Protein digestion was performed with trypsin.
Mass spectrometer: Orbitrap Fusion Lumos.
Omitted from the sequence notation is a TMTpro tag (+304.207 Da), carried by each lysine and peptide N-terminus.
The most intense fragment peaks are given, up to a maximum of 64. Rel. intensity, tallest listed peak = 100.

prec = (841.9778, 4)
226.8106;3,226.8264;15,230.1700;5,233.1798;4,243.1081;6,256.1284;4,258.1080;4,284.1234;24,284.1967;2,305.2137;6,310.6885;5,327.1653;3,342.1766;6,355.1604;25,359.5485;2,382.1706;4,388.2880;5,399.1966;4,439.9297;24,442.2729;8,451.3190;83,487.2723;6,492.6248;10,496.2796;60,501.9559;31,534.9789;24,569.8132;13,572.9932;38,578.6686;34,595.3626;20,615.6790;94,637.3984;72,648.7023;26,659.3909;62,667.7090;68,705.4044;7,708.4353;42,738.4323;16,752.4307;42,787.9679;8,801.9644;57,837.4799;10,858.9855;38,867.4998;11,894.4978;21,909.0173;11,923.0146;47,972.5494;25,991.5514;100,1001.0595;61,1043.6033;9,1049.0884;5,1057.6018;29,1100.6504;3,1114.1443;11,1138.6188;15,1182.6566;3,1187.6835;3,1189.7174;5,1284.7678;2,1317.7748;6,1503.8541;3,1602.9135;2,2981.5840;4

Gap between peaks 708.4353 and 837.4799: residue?
Gap of 129.0446 observed, consistent with residue mass 129.0426 for glutamate (E).

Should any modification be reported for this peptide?
None to report.

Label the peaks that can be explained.
y1 451.3190
y2 637.3984
y3 708.4353
y4 837.4799
y5 894.4978
y6 991.5514
y6^2 496.2796
y7 1138.6188
y7^2 569.8132
b1 442.2729
b4^3 359.5485
b5 1189.7174
b5^2 595.3626
b6 1317.7748
b6^2 659.3909
b6^3 439.9297
b7 1503.8541
b7^2 752.4307
b7^3 501.9559
b8 1602.9135
b8^2 801.9644
b8^3 534.9789
b9^2 858.9855
b9^3 572.9932
b10^2 923.0146
b10^3 615.6790
b11^2 972.5494
b11^3 648.7023
b12^2 1001.0595
b12^3 667.7090
b13^2 1057.6018
b13^3 705.4044
b14^2 1114.1443
b15^2 1187.6835
y2-NH3^2 310.6885
y6-H2O^2 487.2723
b13-NH3^2 1049.0884
int(NQ) 243.1081
int(GEA) 258.1080
int(PGE) 284.1234
int(GLL) 284.1967
int(VNQ) 342.1766
int(PGEA) 355.1604
int(NQVG) 399.1966
intact tag 305.2137

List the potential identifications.
HSDKIQWVNQVGLLFPGEAWK
Estimated confidence: 0.99
Competing matches: -

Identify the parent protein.
Alginate export domain-containing protein (Bd3348, Q6MI29), residues 431 to 451.